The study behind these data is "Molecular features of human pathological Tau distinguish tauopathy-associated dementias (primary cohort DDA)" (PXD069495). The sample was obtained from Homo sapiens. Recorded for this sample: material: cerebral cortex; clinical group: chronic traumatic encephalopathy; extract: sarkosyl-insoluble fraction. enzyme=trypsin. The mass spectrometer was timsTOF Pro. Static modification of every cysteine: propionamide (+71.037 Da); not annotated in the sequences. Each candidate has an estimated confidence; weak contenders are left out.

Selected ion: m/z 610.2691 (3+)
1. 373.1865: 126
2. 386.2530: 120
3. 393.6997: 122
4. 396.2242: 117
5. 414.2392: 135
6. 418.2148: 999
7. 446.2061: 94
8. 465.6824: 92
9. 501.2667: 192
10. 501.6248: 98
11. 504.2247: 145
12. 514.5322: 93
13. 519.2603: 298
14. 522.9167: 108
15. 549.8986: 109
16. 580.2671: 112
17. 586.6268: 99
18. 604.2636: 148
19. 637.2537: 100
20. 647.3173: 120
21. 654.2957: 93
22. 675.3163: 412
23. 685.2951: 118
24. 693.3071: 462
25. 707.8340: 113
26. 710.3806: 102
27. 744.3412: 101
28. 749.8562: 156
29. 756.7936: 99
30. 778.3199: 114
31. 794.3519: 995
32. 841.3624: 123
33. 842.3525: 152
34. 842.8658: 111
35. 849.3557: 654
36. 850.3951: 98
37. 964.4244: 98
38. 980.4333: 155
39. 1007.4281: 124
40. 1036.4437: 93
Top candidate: KGEVSCCWTCTPCK
ID confidence: confident, 99%
Mods: only the fixed ones
Precursor error: +4.3 ppm
Share of listed intensity explained: 60%
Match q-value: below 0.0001
From protein: Metabotropic glutamate receptor 5 (GRM5, P41594)
Species: Homo sapiens
Neutral mass: 1827.785 Da
Order not fixed by the main ion series: K1-V4, P12-K14
Fragment assignments: [(396.22, "b4-H2O"), (414.24, "b4"), (418.21, "y3"), (501.27, "b5"), (519.26, "y4"), (604.26, "prec-H2O+++"), (647.32, "a6"), (675.32, "b6"), (693.31, "y5"), (794.35, "y6"), (849.36, "b7"), (980.43, "y7")]